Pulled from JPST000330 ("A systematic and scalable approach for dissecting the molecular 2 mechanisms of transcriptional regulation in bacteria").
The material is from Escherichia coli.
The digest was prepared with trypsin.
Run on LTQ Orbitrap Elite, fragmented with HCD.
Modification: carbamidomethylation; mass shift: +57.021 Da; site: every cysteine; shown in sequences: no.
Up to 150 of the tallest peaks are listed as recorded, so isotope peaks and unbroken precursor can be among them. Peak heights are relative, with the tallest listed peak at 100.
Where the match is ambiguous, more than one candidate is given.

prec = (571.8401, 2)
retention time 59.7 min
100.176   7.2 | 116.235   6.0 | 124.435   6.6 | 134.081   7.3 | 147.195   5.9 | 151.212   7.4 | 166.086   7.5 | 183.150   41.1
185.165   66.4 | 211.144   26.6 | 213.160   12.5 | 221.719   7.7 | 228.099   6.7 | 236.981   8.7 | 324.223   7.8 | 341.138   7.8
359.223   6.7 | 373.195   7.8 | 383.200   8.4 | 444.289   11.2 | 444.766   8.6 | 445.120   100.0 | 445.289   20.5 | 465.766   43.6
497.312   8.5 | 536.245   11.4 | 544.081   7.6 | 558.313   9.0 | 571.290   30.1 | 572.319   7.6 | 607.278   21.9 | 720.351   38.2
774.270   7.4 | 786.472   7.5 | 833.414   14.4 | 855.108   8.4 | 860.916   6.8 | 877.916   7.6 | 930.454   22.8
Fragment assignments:
  373.195 y3
  536.245 y4
  607.278 y5
  720.351 y6
  465.766 y8++
  213.160 b2
  185.165 a2
  324.223 internal-PLI
Candidates:
* IVPLIAYMSK[Label:13C(6)15N(2)], 85%
Modifications: a heavy SILAC label on K10 | Molecular formula: C48[13C]6H91N9[15N]2O13S | Calculated monoisotopic mass: 1141.6661 Da | Precursor error: -0.4 ppm | Bonds covered: 5 of 9 | Taxon: Escherichia coli | Order taken from the database: I1-V2, P3-L4, M8-K10